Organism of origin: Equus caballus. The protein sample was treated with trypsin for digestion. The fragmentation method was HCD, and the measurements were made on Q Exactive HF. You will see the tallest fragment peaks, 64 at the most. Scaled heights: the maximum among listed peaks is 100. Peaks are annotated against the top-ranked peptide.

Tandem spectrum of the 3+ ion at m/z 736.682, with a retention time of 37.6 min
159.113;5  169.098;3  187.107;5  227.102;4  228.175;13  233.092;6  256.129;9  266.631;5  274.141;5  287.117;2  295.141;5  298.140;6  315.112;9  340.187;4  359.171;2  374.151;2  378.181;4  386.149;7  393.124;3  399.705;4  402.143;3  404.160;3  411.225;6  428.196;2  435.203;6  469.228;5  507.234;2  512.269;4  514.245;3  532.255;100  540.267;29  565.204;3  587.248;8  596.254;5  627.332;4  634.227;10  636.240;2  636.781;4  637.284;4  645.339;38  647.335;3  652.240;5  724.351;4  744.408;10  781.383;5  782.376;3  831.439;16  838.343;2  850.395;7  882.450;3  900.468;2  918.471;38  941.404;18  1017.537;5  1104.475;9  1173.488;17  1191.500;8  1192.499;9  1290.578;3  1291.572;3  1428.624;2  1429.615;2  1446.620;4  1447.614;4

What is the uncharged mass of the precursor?
Applying (m/z − 1.00728) × 3 yields 2207.024 Da.

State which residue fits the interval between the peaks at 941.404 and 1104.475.
Observed difference: 163.071. Matching residue: tyrosine (Y). Residue mass: 163.063.

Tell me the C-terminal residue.
Residue: lysine (K).

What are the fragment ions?
378.181 is y3 | 435.203 is y4 | 532.255 is y5 | 266.631 is y5++ | 645.339 is y6 | 744.408 is y7 | 831.439 is y8 | 918.471 is y9 | 1017.537 is y10 | 169.098 is b2 | 298.140 is b3 | 411.225 is b4 | 540.267 is b5 | 724.351 is b7 | 941.404 is b9 | 1104.475 is b10 | 1191.500 is b11 | 1290.578 is b12 | 900.468 is y9-H2O | 1173.488 is b11-H2O | 1446.620 is b14-H2O | 512.269 is a5 | 159.113 is internal SV-CO | 187.107 is internal SV | 227.102 is internal PE | 256.129 is internal SVS-H2O | 274.141 is internal SVS | 315.112 is internal PGC(+57.02) | 340.187 is internal PEL | 386.149 is internal PGC(+57.02)A | 402.143 is internal PSGC(+57.02) | 428.196 is internal LPGC(+57.02) | 469.228 is internal PELE | 565.204 is internal PSGC(+57.02)Y | 652.240 is internal PSGC(+57.02)YS | 1192.499 is b11 isotope | 1291.572 is b12 isotope | 1447.614 is b14-H2O isotope

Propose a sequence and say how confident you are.
APELEPSGC(+57.02)YSVSSVLPGC(+57.02)AK
Certainty: 0.99